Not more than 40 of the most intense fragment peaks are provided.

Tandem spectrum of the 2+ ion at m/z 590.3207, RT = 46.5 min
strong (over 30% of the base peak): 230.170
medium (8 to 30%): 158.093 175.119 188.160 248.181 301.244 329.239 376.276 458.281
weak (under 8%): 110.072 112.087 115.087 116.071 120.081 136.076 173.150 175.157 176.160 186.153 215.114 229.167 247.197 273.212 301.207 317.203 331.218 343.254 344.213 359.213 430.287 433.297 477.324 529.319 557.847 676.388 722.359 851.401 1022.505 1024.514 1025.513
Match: [TMT6plex]-VEAFSGQGR
Assignment confidence: 0.99
Modified residues: a TMT 6/10/11-plex tag on the N-terminus
Error: +1.8 ppm
Matched intensity: 58%
Backbone bonds with an ion: 5 of 8
Neutral mass: 1178.627 Da
Order not shown by the fragments: S5-G8
Annotation: 175.119: y1+, 722.359: y7+, 851.401: y8+, 329.239: b1+, 458.281: b2+, 529.319: b3+, 676.388: b4+, 158.093: y1-NH3+, 215.114: y2-NH3+, 301.244: a1+, 430.287: a2+, 112.087: immonium R-NH3, 120.081: immonium F, 230.170: intact tag

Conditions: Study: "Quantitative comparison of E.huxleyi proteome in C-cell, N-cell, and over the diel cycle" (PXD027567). organism=Emiliania huxleyi. Enzyme used for proteolysis: trypsin. Fragmentation: HCD; instrument: Q Exactive HF.